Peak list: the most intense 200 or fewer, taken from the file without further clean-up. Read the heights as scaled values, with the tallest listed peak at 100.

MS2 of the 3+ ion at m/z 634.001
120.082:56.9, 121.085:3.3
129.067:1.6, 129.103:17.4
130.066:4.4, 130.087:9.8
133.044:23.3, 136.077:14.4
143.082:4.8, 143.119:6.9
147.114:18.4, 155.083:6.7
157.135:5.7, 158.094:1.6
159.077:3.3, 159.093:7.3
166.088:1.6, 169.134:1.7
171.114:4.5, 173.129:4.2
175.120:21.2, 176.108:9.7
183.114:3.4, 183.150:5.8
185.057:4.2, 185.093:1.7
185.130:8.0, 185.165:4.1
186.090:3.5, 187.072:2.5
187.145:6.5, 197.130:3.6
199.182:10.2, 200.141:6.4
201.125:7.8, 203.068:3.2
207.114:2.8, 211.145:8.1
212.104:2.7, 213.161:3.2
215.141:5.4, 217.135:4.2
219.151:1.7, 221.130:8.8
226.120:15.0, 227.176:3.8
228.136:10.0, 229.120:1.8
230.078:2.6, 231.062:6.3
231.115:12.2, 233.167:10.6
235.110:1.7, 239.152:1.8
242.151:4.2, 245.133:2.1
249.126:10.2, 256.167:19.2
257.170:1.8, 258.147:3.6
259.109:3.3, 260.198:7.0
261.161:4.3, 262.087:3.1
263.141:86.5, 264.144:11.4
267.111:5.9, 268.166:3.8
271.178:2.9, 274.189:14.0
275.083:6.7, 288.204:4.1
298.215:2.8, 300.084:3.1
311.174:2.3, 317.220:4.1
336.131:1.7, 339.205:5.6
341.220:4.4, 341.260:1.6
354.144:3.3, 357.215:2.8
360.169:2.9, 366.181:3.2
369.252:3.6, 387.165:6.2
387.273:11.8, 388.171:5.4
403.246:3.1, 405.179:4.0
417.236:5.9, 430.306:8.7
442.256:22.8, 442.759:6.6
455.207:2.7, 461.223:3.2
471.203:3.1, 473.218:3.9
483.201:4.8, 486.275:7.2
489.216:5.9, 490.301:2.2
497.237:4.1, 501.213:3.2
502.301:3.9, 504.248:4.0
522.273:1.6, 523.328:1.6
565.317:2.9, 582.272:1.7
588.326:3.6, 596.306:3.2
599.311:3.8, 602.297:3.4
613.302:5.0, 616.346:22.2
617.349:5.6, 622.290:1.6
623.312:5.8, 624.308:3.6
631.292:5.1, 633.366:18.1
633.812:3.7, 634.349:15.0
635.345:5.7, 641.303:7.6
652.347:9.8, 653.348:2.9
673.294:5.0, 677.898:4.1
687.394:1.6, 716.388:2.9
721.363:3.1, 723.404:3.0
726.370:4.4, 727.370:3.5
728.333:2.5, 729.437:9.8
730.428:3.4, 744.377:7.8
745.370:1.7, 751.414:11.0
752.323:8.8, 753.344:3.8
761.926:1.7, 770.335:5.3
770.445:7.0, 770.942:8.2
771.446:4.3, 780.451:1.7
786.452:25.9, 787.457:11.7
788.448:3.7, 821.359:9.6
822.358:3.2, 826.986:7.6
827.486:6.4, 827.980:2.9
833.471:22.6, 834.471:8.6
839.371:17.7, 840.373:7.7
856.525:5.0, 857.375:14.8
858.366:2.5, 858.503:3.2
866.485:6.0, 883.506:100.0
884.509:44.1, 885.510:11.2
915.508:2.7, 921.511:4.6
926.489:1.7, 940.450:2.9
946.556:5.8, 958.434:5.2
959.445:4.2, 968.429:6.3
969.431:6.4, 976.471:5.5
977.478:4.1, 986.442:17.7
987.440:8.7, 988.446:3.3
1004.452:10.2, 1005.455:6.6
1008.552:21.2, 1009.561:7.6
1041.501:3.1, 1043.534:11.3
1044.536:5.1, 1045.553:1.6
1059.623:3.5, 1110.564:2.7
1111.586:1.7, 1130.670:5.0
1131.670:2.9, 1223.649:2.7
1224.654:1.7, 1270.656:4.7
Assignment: AAIITC[+57.0215]GGLC[+57.0215]PGLNDVIR
Certainty: secure, 99%
Alternative assignments: -
PTMs: carbamidomethylation on C6 and carbamidomethylation on C10
Chemical formula: C80H138N24O25S2
Intensity explained: 29%
Bond coverage: 14 of 17
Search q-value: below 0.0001
Observed mass: 1898.981 Da
Stretches of unproven order: T5-C6
Marked peaks: 175.120 -> y_1, 288.204 -> y_2, 387.273 -> y_3, 502.301 -> y_4, 616.346 -> y_5, 729.437 -> y_6, 786.452 -> y_7, 883.506 -> y_8, 442.256 -> y_8^2, 1043.534 -> y_9, 522.273 -> y_9^2, 1270.656 -> y_12, 143.082 -> b_2, 256.167 -> b_3, 369.252 -> b_4, 744.377 -> b_8, 158.094 -> y_1-NH3, 271.178 -> y_2-NH3, 599.311 -> y_5-NH3, 866.485 -> y_8-NH3, 726.370 -> b_8-H2O, 228.136 -> internal GGL, 268.166 -> internal PGL, 275.083 -> internal C[+57.0215]GG, 298.215 -> internal AII, 497.237 -> internal PGLND, 596.306 -> internal PGLNDV, 133.044 -> immonium C(cam), 257.170 -> b_3 M+1, 442.759 -> y_8^2 M+1, 617.349 -> y_5 M+1, 727.370 -> b_8-H2O M+1, 787.457 -> y_7 M+1, 884.509 -> y_8 M+1, 885.510 -> y_8 M+2, 1044.536 -> y_9 M+1

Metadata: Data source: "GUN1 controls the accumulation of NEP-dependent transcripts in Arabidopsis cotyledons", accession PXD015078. Sample species: Arabidopsis thaliana. Experimental condition: strain: Col-0; genotype: wild type; material: seedlings (cotyledons); treatment: lincomycin; time: 6 days after sowing; extract: soluble protein fraction. Protease used: trypsin. The peptides were measured on Q Exactive.